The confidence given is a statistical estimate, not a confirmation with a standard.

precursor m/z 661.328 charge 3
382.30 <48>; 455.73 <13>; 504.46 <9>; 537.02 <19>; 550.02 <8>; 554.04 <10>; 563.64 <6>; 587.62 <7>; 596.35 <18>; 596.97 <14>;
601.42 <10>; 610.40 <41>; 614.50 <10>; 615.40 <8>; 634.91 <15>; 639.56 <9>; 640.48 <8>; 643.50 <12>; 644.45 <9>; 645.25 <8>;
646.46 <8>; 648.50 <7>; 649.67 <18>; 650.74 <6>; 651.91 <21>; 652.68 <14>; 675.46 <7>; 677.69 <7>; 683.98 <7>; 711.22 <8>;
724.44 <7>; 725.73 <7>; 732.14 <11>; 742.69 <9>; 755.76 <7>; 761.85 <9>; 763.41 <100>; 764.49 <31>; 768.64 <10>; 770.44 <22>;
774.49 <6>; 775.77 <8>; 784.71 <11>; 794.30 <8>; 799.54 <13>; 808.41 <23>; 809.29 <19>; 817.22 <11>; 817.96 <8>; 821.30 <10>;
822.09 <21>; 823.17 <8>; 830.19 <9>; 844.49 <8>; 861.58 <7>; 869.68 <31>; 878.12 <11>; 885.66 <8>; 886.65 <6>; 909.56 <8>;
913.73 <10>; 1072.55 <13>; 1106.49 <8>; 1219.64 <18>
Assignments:
- 382.30: y7²⁺
- 455.73: y8²⁺ or b8²⁺
- 601.42: b10-H2O²⁺
- 610.40: b10²⁺
- 763.41: y7
- 764.49: y7+i
- 794.30: b7
- 869.68: y15²⁺
- 909.56: b8
- 1072.55: b9
- 1219.64: b10
Candidates: {"IMLSHLVDYFPEFDGAK": "90%"}
Formula: C93H136N20O26S; Bond coverage: 5 of 16; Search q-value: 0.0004; Source protein: Guanine nucleotide-binding protein subunit alpha (CGI_10011708, K1QAV0); Residues: 277-293; Species: Magallana gigas; Neutral mass: 1980.962 Da

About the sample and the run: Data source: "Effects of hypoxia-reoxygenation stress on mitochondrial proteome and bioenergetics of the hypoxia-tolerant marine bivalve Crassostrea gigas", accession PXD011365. The sample originates from Magallana gigas. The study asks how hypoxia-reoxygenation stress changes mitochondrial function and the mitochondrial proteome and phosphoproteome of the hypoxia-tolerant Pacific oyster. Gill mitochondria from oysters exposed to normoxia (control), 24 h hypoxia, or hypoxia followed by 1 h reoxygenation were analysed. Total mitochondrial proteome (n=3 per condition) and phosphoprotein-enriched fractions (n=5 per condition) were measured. Experimental condition: material: gill mitochondria; extract: phosphoprotein-enriched mitochondrial proteins. Proteins were proteolysed with trypsin. Fragments were measured at unit resolution, so match them within 0.5 m/z.